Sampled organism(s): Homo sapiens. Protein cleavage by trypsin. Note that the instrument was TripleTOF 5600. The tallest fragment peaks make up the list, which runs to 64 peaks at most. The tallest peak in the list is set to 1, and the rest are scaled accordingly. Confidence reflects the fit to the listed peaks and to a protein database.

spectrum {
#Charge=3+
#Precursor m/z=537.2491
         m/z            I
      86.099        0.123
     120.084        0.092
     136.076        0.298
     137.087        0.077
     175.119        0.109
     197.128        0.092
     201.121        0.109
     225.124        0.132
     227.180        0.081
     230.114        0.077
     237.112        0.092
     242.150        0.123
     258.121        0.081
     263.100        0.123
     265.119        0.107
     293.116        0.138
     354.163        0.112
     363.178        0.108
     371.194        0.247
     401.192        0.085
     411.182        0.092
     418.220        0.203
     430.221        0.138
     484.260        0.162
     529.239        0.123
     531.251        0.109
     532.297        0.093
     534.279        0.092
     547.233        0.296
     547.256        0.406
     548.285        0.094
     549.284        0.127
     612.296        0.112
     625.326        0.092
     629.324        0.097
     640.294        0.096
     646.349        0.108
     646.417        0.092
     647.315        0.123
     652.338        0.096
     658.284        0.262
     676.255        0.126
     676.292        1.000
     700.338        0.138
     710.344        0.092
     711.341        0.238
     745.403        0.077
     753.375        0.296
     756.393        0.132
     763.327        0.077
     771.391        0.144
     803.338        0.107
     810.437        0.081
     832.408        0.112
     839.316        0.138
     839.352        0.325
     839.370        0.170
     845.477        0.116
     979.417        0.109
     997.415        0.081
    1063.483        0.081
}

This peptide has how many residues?
Its length is 13 residues.

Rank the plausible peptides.
- LQELEGTYEENER (firm)

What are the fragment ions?
mz,ion
676.292,y5
547.256,y4
839.352,y6
136.076,immonium Y
753.375,b7-H2O
658.284,y5-H2O
371.194,b3
771.391,b7
225.124,b2-NH3
242.150,b2
529.239,y4-H2O
354.163,b3-NH3
979.417,y8-H2O
175.119,y1
531.251,precursor-H2O+++
265.119,y4-H2O++
652.338,b6-H2O
411.182,y6-H2O++
1063.483,b9
997.415,y8

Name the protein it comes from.
Laminin subunit beta-2 (LAMB2, P55268), residues 1752 to 1764.